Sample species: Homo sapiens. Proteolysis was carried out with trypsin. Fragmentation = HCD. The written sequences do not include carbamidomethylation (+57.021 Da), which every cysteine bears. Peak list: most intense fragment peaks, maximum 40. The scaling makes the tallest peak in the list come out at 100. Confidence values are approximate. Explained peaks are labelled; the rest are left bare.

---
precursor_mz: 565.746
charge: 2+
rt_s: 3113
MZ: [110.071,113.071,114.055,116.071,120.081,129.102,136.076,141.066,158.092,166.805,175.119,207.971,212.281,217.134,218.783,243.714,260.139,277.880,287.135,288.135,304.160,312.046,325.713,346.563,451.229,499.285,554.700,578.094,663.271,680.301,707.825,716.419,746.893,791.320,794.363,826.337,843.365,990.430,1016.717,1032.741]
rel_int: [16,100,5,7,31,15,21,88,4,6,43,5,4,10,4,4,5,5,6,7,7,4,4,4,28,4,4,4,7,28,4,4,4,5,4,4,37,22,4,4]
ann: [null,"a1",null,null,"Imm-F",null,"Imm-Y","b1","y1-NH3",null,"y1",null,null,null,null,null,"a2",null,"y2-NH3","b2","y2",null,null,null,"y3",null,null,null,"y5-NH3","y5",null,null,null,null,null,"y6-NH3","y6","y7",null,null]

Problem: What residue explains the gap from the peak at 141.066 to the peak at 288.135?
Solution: Spacing 147.069 -> phenylalanine (F), residue mass 147.068.

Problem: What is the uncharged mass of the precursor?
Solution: 1129.477 Da. Working: subtract the proton mass 1.00728 from the m/z, then multiply by 2.

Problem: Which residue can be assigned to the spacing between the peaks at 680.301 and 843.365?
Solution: The spacing of 163.064 matches tyrosine (Y), whose residue mass is 163.063.

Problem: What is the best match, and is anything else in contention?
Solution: (carb)-PFYNDFER, probability 99%

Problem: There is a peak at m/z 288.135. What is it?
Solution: Identity of m/z 288.135: b2 - the first 2 residues (PF), charge 1+.

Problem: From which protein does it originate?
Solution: Polyunsaturated fatty acid 5-lipoxygenase (ALOX5, P09917), residues 41 to 48.